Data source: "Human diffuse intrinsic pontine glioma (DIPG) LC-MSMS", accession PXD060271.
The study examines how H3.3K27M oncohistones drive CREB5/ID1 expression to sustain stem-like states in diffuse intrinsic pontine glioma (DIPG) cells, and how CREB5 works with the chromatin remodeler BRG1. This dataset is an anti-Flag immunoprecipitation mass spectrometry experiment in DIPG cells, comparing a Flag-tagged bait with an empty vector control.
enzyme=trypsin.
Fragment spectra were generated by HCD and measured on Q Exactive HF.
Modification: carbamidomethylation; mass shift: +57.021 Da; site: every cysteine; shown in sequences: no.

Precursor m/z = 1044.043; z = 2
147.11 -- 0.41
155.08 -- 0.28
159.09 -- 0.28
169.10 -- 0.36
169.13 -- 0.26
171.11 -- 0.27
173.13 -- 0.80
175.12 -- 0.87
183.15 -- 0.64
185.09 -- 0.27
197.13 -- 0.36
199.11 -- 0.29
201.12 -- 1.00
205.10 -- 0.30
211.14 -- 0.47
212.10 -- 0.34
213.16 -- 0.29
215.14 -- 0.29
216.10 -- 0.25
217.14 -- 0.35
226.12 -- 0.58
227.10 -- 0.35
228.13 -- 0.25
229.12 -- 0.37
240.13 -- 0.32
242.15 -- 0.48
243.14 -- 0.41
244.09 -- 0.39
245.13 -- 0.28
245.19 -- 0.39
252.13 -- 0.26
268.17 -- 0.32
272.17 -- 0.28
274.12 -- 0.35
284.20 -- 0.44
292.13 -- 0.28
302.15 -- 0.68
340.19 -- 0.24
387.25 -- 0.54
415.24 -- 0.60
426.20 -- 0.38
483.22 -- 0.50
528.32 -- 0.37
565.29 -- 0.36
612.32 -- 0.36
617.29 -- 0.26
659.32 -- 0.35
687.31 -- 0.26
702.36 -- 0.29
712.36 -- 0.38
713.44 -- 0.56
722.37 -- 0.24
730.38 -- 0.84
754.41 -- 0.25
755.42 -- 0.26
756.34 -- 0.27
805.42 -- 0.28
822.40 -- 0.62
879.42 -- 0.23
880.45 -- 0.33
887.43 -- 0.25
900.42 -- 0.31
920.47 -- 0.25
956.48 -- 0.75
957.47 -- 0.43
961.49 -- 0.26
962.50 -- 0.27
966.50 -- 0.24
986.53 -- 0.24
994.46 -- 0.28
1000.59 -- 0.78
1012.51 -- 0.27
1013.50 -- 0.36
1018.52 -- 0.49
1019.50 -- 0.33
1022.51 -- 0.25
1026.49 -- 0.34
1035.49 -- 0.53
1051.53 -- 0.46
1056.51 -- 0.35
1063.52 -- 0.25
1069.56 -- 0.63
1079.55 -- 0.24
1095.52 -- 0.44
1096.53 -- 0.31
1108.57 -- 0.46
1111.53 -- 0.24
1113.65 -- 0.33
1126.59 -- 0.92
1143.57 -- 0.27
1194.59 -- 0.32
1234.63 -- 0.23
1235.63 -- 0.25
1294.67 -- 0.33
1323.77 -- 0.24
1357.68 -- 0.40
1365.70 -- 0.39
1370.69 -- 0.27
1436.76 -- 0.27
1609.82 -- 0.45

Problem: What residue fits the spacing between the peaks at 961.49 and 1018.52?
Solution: Between the peaks lies a gap of 57.03, matching glycine (G), for which the residue mass is 57.02.

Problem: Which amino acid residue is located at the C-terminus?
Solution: L/I, that is, leucine or isoleucine.

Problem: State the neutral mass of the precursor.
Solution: 2086.071 Da, calculated as (m/z − 1.00728) × 2.

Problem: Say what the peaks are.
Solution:
- 245.19: y2
- 722.37: y7
- 961.49: y10
- 1018.52: y11
- 1357.68: y14
- 245.13: b2
- 302.15: b3
- 415.24: b4
- 528.32: b5
- 730.38: b7
- 956.48: b9
- 1069.56: b10
- 1126.59: b11
- 1294.67: b13
- 1365.70: b14
- 1436.76: b15
- 712.36: b7-H2O
- 1051.53: b10-H2O
- 1108.57: b11-H2O
- 217.14: a2
- 226.12: int(GPA)
- 240.13: int(PAA)
- 244.09: int(ADG)
- 268.17: int(LGP)
- 274.12: int(GFS-H2O)
- 284.20: int(GLL)
- 292.13: int(GFS)
- 340.19: int(PEL)
- 426.20: int(PAAAD)
- 483.22: int(PAAADG)
- 962.50: y10 isotope

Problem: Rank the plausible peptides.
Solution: LMGLLSDPELGPAAADGFSLL
Posterior probability: 0.99
Alternative assignments: none

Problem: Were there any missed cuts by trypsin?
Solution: None present.

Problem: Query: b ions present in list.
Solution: b2, b3, b4, b5, b7, b9, b10, b11, b13, b14 and b15.